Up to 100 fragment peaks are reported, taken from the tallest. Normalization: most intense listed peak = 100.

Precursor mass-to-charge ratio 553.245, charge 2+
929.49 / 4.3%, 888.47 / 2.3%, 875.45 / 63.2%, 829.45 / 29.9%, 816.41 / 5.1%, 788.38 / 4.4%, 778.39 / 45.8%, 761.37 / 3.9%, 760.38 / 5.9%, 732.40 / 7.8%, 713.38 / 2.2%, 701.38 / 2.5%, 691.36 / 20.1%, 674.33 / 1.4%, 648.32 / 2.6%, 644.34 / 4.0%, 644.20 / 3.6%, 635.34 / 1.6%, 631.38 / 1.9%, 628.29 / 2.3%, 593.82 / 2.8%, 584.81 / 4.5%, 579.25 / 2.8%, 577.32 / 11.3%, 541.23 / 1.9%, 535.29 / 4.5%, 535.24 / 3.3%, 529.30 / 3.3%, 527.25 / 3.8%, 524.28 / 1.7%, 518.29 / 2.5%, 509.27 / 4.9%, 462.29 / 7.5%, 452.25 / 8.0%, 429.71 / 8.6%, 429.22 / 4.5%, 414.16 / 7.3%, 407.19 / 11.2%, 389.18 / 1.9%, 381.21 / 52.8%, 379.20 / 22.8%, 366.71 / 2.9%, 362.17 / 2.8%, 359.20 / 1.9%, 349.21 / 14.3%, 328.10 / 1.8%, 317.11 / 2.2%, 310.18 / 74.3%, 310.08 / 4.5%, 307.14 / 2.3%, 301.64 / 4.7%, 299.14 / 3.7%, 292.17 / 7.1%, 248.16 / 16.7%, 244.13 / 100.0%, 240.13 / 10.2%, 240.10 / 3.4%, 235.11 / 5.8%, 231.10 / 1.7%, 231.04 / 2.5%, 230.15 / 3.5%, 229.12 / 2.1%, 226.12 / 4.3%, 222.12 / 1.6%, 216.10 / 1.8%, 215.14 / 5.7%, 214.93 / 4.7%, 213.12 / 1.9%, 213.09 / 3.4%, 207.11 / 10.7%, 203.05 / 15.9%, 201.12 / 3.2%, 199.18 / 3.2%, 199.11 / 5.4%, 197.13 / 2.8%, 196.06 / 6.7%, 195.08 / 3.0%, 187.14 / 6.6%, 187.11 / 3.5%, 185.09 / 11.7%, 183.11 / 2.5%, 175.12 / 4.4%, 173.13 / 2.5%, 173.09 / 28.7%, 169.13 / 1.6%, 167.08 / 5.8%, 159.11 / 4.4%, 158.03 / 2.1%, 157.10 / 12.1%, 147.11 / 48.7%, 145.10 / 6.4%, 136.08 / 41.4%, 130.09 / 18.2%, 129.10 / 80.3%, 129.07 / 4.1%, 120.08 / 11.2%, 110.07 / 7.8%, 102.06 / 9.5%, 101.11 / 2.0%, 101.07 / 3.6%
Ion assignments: 101.11 is immonium K; 129.10 is y1-18; 130.09 is y1-17; 147.11 is y1; 203.05 is a2; 230.15 is y2-18; 231.04 is b2; 248.16 is y2; 299.14 is internal PSN; 310.08 is b3-18; 317.11 is internal SND; 328.10 is b3; 349.21 is y3; 414.16 is internal PSND; 429.22 is y8-18^2; 429.71 is y8-17^2; 462.29 is y4; 527.25 is internal PSNDL; 577.32 is y5; 628.29 is internal PSNDLT; 644.20 is b6; 674.33 is y6-17; 691.36 is y6; 760.38 is y7-18; 761.37 is y7-17; 778.39 is y7; 875.45 is y8
Leading candidate: C[Pyro-carbamidomethyl]SPSNDLTTK
Probability correct: 0.75
Precursor neutral mass: 1104.475 Da

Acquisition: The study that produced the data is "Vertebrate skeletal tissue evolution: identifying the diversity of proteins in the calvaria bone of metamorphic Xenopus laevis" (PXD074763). The origin of the sample is Xenopus laevis. The digestion used trypsin. The peptides were measured on Q Exactive HF-X. Fragments with a clear isotope pattern were recalculated as singly charged ions.